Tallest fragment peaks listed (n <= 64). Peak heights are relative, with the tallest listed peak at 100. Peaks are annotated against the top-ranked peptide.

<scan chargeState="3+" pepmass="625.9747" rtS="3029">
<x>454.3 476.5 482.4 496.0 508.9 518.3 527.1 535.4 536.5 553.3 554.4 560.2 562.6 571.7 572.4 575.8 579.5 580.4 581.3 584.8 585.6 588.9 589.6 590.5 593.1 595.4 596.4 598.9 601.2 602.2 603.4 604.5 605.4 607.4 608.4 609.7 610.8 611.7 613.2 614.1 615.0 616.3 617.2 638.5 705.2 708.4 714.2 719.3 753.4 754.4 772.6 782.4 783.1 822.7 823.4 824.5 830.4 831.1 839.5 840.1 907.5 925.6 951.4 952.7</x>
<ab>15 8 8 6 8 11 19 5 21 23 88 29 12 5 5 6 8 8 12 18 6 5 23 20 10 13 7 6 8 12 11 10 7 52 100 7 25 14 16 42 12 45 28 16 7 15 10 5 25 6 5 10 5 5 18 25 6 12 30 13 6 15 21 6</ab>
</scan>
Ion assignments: 476.5 is b_8^2 or y_13^3; 562.6 is b_10^2; 584.8 is y_11^2; 638.5 is y_6; 708.4 is b_6; 714.2 is y_13^2; 753.4 is y_7; 754.4 is y_7+i; 772.6 is b_14^2; 782.4 is y_14^2; 823.4 is b_7; 824.5 is y_8; 839.5 is y_15^2; 907.5 is y_9-H2O; 925.6 is y_9; 951.4 is b_8
Peptide matches:
* VVNHEEDKTADFSAVSK (confidence 99%)
Modified residues: none
Formula: C80H126N22O30
Calculated mass: 1874.9010 Da
Precursor error: +0.7 ppm
Intensity explained: 23%

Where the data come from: Species of origin: Saccharomyces cerevisiae. Sample details: material: mother cells; treatment: alpha-factor synchronization; time: one cell cycle after G1 release; fraction: fraction 5. Protease: trypsin. Measured on LTQ Orbitrap. The fragment scans are low resolution (about ±0.5 m/z).